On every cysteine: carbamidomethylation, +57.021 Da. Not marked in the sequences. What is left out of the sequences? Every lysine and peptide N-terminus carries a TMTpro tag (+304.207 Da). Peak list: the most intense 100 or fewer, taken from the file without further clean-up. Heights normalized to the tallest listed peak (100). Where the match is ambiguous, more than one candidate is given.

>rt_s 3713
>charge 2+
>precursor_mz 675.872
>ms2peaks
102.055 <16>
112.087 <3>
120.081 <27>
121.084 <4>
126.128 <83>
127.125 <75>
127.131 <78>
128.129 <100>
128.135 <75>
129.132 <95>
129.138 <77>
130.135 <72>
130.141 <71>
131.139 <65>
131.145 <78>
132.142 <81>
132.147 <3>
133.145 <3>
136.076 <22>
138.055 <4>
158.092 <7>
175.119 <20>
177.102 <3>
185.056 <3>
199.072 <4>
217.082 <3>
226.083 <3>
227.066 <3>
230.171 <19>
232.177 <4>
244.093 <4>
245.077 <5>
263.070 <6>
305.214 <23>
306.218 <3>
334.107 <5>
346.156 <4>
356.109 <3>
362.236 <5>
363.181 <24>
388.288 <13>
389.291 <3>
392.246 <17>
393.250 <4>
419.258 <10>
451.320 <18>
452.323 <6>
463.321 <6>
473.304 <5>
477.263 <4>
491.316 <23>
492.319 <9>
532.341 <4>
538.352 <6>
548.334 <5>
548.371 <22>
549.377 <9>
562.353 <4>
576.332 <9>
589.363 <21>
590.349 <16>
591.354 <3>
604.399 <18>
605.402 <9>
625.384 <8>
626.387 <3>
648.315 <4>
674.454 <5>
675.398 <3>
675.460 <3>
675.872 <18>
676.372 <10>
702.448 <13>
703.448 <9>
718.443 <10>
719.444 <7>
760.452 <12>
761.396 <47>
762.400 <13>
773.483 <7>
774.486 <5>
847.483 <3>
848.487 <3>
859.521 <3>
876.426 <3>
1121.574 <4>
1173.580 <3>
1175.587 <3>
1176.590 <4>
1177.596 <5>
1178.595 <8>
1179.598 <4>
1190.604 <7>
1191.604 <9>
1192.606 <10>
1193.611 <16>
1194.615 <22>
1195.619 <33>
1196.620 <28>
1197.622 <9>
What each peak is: y1 +R at 175.119, y3 +GM at 363.181, y6 +GVE at 648.315, y7 +L at 761.396, y8 +D at 876.426, b1 +G at 362.236, b3 +LD at 590.349, b5 +LG at 760.452, b6 +V at 859.521, y1-NH3 at 158.092, y3-NH3 at 346.156, a3 at 562.353, precursor 2+ at 675.872, imm. E at 102.055, imm. R-NH3 at 112.087, tag ion at 305.214, tag reporter at 126.128, tag reporter at 127.125, tag reporter at 127.131, tag reporter at 128.129, tag reporter at 128.135, tag reporter at 129.132, tag reporter at 129.138, tag reporter at 130.135, tag reporter at 130.141, tag reporter at 131.139, tag reporter at 131.145, tag reporter at 132.142, tag reporter at 132.147, tag reporter at 133.145, tag ion isotope at 306.218, b3 isotope at 591.354, precursor 2+ isotope at 676.372, y7 isotope at 762.400
Candidates, best first:
1. GLDLGVEGMR (prob. 0.99)
PTMs: only the fixed ones
Monoisotopic mass: 1349.7298 Da
Matched intensity: 67%
Backbone bonds with an ion: 8 of 9
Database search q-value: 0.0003
Probably mixed in: NIGIAM(+15.99)DFSESSK, charge 3, m/z 675.03; its peaks: y1 at 451.320, b2 at 532.341, y2 at 538.352, b3 at 589.363, y3 at 625.384, b4 at 702.448, b5 at 773.483

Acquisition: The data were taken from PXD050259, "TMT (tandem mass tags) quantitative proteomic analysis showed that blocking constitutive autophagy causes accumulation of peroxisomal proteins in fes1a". The sample was sourced from Arabidopsis thaliana. The study asks how autophagy contributes to acquired thermotolerance in Arabidopsis lacking the HSP70 co-chaperone FES1a. atg7 and atg7 fes1a seedlings were heat-acclimated, exposed to lethal heat stress and allowed to recover for 24 h, with unstressed seedlings as controls, in three biological replicates. Proteomes were compared by TMT quantitative proteomics. Recorded for this sample: material: seedlings; medium: MS solid medium. The enzyme used for digestion was trypsin. The peptide ions were fragmented by HCD; the mass spectrometer was Q Exactive HF.